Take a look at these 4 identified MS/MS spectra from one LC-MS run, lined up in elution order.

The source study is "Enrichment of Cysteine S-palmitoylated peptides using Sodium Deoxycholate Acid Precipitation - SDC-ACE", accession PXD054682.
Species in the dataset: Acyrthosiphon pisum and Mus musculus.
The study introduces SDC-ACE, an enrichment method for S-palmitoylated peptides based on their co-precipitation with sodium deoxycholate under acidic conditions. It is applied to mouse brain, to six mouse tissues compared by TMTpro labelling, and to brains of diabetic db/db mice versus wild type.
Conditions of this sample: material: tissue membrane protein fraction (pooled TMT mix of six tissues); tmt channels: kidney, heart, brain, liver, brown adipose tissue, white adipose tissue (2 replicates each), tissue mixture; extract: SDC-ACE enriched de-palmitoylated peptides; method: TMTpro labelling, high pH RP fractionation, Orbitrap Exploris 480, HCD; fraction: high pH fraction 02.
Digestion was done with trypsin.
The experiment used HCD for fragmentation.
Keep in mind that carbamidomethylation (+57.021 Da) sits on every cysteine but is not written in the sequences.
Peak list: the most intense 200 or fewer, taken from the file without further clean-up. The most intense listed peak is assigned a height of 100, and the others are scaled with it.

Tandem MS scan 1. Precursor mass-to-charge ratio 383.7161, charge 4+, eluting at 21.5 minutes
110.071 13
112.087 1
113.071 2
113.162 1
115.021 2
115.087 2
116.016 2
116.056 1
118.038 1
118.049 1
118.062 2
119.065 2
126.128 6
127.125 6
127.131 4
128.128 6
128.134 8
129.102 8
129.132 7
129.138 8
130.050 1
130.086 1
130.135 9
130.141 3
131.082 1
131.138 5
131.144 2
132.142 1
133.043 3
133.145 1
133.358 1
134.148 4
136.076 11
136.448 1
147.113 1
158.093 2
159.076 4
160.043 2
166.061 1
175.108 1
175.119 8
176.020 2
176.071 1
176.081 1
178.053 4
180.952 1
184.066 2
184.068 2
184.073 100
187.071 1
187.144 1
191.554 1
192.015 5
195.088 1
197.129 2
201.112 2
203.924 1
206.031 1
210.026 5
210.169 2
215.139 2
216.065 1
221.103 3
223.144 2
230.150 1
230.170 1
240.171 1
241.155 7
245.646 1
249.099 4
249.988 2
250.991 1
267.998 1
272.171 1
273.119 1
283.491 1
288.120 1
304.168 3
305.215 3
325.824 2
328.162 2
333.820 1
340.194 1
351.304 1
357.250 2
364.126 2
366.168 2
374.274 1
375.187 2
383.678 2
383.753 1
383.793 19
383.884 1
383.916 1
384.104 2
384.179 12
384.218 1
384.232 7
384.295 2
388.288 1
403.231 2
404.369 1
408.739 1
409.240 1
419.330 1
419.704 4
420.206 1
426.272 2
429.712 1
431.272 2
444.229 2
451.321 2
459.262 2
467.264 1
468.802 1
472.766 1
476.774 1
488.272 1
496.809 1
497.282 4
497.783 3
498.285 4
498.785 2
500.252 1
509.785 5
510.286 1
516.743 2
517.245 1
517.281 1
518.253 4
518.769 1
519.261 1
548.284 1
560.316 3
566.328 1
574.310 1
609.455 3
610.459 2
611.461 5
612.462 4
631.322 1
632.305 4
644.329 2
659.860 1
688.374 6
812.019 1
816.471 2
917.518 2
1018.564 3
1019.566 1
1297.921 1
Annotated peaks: y1 +R (175.119), y3 +QK (431.272), y4 +E (560.316), y5 +Q (688.374), y6 +K (816.471), y6^2 (408.739), y7 +T (917.518), y7^2 (459.262), y8 +T (1018.564), y8^2 (509.785), y8^3 (340.194), y9^2 +I (566.328), b2 +IT (215.139), y1-NH3 (158.093), b2-H2O (197.129), a2 (187.144), immonium R-NH3 (112.087), y6^2 isotope (409.240), y8^2 isotope (510.286), y8 isotope (1019.566)
Possible peptides: {"ITGEITTKQEQKR": "fairly confident"}
Precursor error: -0.8 ppm | Backbone bonds with an ion: 9 of 12

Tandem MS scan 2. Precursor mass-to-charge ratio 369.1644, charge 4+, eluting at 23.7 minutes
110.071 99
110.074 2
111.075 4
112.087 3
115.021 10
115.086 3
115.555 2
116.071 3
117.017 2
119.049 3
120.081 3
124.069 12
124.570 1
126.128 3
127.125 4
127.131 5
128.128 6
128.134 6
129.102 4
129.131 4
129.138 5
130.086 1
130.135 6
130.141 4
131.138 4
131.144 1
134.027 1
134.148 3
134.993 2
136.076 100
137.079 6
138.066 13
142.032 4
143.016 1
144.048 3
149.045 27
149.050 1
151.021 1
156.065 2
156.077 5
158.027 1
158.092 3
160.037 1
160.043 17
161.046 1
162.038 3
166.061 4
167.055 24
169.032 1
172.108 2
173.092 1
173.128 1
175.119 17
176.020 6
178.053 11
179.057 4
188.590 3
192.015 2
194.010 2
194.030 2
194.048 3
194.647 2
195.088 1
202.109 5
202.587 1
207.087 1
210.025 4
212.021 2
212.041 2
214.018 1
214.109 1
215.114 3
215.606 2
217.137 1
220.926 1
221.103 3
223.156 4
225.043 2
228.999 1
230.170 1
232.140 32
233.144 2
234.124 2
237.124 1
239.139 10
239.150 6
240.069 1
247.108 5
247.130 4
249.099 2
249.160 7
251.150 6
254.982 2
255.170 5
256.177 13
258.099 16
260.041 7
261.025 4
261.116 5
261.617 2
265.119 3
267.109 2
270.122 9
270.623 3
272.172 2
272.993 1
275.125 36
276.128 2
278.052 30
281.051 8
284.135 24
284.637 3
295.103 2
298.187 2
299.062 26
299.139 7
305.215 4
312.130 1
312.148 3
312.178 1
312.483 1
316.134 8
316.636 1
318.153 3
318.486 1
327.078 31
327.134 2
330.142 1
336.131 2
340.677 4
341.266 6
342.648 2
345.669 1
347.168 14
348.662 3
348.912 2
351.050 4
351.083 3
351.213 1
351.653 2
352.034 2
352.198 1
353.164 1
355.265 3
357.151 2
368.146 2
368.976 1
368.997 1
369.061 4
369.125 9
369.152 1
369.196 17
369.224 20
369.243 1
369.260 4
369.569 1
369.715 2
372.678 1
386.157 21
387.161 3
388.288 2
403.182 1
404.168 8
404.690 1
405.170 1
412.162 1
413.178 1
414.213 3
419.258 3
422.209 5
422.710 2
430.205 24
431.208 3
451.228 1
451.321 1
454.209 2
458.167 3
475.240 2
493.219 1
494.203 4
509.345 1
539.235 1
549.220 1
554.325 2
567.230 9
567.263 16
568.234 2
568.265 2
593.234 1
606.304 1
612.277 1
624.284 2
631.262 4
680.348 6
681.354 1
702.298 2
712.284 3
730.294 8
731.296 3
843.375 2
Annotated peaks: y1 +R (175.119), y2 +G (232.140), y3 +D (347.168), y4 +M[Oxidation] (494.203), y5 +H (631.262), y5^2 (316.134), y6^2 +L (372.678), y7^2 +Y (454.209), b2 +HH (275.125), b2^2 (138.066), b3 +E (404.168), b3^2 (202.587), b4 +Y (567.230), b5 +Y (730.294), b6 +L (843.375), y1-NH3 (158.092), y2-NH3 (215.114), y3-NH3 (330.142), y4-CH4SO (430.205), y5-CH4SO (567.263), y5-CH4SO^2 (284.135), y6-CH4SO (680.348), y6-CH4SO^2 (340.677), y7-CH4SO^2 (422.209), b3-H2O (386.157), b4-H2O (549.220), b5-H2O (712.284), a2 (247.130), a4 (539.235), a5 (702.298), precursor-CH4SO^4 (353.164), LH-CO internal (223.156), HE-H2O internal (249.099), LH internal (251.150), HE internal (267.109), YY-CO internal (299.139), YY internal (327.134), YLH internal (414.213), HEYY internal (593.234), immonium H (110.071), immonium R-NH3 (112.087), immonium Y (136.076), immonium H isotope (111.075), immonium Y isotope (137.079), y2 isotope (233.144), b2 isotope (276.128), y5-CH4SO^2 isotope (284.637), y5^2 isotope (316.636), b3-H2O isotope (387.161), b3 isotope (405.170), y7-CH4SO^2 isotope (422.710), y4-CH4SO isotope (431.208), b4 isotope (568.234), y5-CH4SO isotope (568.265), y6-CH4SO isotope (681.354), b5 isotope (731.296)
Possible peptides: {"HHEYYLHM[Oxidation]DGR": "confident"}
Precursor error: +2.0 ppm | Backbone bonds with an ion: 9 of 10

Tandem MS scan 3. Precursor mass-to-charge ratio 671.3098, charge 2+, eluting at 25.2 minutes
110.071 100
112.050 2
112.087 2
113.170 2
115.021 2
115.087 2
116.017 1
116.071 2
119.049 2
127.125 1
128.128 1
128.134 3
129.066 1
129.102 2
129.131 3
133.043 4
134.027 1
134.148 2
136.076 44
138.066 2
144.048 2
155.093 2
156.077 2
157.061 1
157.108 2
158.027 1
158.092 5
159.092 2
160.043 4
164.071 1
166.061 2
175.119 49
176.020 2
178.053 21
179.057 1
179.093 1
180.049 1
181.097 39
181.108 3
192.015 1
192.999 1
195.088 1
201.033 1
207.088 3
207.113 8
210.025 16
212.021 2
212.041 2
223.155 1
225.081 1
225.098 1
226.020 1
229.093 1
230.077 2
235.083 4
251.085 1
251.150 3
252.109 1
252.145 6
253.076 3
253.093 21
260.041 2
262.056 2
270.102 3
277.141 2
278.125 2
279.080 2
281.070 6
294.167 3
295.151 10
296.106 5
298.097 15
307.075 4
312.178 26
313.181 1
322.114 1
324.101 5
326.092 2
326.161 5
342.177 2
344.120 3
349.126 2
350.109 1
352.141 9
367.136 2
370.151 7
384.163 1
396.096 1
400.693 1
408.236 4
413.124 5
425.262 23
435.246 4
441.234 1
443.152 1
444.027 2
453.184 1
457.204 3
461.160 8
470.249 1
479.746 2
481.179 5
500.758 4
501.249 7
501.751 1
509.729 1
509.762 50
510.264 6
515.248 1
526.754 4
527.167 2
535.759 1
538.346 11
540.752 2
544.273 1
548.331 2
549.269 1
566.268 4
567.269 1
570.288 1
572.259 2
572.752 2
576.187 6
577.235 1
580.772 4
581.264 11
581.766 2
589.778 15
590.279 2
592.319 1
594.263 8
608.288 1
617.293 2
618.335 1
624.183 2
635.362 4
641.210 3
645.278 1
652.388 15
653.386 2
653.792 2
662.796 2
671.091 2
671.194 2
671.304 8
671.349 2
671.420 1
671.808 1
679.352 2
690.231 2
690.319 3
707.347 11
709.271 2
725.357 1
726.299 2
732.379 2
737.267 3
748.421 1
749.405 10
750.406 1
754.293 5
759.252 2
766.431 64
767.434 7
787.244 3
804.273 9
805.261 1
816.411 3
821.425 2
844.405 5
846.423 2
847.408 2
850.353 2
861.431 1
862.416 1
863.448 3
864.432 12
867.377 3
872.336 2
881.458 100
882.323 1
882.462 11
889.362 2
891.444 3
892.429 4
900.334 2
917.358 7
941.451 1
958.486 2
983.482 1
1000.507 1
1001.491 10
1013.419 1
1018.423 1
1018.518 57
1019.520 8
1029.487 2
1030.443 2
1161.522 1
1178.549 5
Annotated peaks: y1 +R (175.119), y2 +H (312.178), y3 +I (425.262), y4 +I (538.346), y5 +N (652.388), y6 +N (766.431), y7 +D (881.458), y7^2 (441.234), y8 +H (1018.518), y8^2 (509.762), y9 +C (1178.549), y9^2 (589.778), b2 +YC (324.101), b3 +H (461.160), b4 +D (576.187), b5 +N (690.231), b6 +N (804.273), b7 +I (917.358), b8 +I (1030.443), y1-H2O (157.108), y1-NH3 (158.092), y2-H2O (294.167), y2-NH3 (295.151), y3-NH3 (408.236), y5-NH3 (635.362), y6-NH3 (749.405), y7-H2O (863.448), y7-NH3 (864.432), y8-H2O (1000.507), y8-NH3 (1001.491), y8-H2O^2 (500.758), y8-NH3^2 (501.249), y9-NH3 (1161.522), y9-H2O^2 (580.772), y9-NH3^2 (581.264), b3-H2O (443.152), b6-NH3 (787.244), b7-NH3 (900.334), b8-NH3 (1013.419), a2 (296.106), a7 (889.362), precursor-NH3^2 (662.796), precursor^2 (671.304), IH-CO internal (223.155), HD-CO internal (225.098), NN internal (229.093), DN internal (230.077), IH internal (251.150), HD internal (253.093), CH-CO internal (270.102), CH internal (298.097), NNI internal (342.177), DNN internal (344.120), HDN internal (367.136), CHD internal (413.124), DNNI internal (457.204), HDNN internal (481.179), CHDN internal (527.167), immonium H (110.071), immonium R-NH3 (112.087), immonium C(cam) (133.043), immonium Y (136.076), y2 isotope (313.181), y8-NH3^2 isotope (501.751), y8^2 isotope (510.264), y9-NH3^2 isotope (581.766), y9^2 isotope (590.279), y5 isotope (653.386), precursor^2 isotope (671.808), y6-NH3 isotope (750.406), y6 isotope (767.434), y7 isotope (882.462), y8 isotope (1019.520)
Possible peptides: {"YCHDNNIIHR": "confident"}
Precursor error: +0.5 ppm | Backbone bonds with an ion: 9 of 9

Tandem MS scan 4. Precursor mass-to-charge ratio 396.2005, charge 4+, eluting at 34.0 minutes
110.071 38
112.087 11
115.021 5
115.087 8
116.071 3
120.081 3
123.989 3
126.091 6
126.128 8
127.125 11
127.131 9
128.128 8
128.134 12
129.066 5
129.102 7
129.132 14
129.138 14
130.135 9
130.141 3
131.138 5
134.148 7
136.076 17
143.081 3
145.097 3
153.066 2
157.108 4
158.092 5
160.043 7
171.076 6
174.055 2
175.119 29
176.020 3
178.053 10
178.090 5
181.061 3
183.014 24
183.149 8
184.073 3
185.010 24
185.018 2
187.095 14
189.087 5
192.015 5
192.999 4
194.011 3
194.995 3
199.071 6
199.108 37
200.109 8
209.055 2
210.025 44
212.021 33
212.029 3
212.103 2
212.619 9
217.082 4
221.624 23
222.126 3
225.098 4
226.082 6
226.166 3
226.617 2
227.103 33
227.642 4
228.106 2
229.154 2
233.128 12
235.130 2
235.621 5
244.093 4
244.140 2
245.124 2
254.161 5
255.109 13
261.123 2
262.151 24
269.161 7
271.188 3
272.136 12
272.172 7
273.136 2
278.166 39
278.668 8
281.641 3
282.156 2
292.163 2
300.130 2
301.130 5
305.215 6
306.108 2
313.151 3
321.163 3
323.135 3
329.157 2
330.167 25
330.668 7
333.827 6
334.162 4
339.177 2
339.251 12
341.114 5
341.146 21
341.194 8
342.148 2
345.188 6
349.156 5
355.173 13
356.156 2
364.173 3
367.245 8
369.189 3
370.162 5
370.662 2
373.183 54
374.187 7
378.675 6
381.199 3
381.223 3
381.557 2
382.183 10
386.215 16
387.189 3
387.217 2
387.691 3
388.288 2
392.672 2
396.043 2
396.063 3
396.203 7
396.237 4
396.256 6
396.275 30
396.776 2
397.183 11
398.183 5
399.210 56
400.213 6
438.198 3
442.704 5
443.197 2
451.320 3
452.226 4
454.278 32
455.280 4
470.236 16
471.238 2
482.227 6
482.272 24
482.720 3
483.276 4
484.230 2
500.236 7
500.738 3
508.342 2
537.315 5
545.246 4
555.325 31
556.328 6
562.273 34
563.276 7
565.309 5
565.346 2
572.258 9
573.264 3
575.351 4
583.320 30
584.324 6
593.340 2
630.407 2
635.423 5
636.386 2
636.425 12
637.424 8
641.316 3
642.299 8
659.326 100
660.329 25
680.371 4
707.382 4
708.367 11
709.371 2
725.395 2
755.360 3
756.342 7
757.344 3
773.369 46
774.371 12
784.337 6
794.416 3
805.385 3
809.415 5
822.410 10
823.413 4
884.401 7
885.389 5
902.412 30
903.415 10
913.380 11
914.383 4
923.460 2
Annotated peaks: y1 +R (175.119), y2 +S (262.151), y3 +H (399.210), y4 +Y (562.273), y4^2 (281.641), y5 +P (659.326), y5^2 (330.167), y6 +N (773.369), y6^2 (387.189), y7 +E (902.412), y8^2 +P (500.236), y8^3 (333.827), b2 +TD (217.082), b3 +R (373.183), b3^2 (187.095), b4 +P (470.236), b4^2 (235.621), b5 +L (583.320), b5^2 (292.163), b6 +P (680.371), b7 +E (809.415), b8 +N (923.460), y1-H2O (157.108), y1-NH3 (158.092), y2-H2O (244.140), y2-NH3 (245.124), y3-H2O (381.199), y3-NH3 (382.183), y4-NH3 (545.246), y5-H2O (641.316), y5-NH3 (642.299), y5-H2O^2 (321.163), y6-H2O (755.360), y6-NH3 (756.342), y6-NH3^2 (378.675), y7-H2O (884.401), y7-NH3 (885.389), y7-H2O^2 (442.704), y7-NH3^2 (443.197), b2-H2O (199.071), b3-H2O (355.173), b3-NH3 (356.156), b3-H2O^2 (178.090), b4-H2O (452.226), b4-H2O^2 (226.617), b5-H2O (565.309), a2 (189.087), a3 (345.188), a5 (555.325), PE-CO internal (199.108), NP internal (212.103), HS internal (225.098), EN-H2O internal (226.082), RP-CO internal (226.166), PE internal (227.103), PY-CO internal (233.128), EN internal (244.093), RP internal (254.161), PY internal (261.123), DR internal (272.136), YH-CO internal (273.136), YH internal (301.130), PEN-H2O internal (323.135), PEN internal (341.146), RPL internal (367.245), DRP internal (369.189), PYH internal (398.183), PENP internal (438.198), DRPL internal (482.272), immonium H (110.071), immonium R-NH3 (112.087), immonium Y (136.076), PE-CO internal isotope (200.109), PE internal isotope (228.106), y5^2 isotope (330.668), y8^3 isotope (334.162), PEN internal isotope (342.148), b3 isotope (374.187), y6^2 isotope (387.691), y3 isotope (400.213), b4 isotope (471.238), DRPL internal isotope (483.276), y8^2 isotope (500.738), a5 isotope (556.328), y4 isotope (563.276), b5 isotope (584.324), y5 isotope (660.329), y6-NH3 isotope (757.344), y6 isotope (774.371), y7 isotope (903.415)
Possible peptides: {"TDRPLPENPYHSR": "confident"}
Precursor error: +2.1 ppm | Backbone bonds with an ion: 11 of 12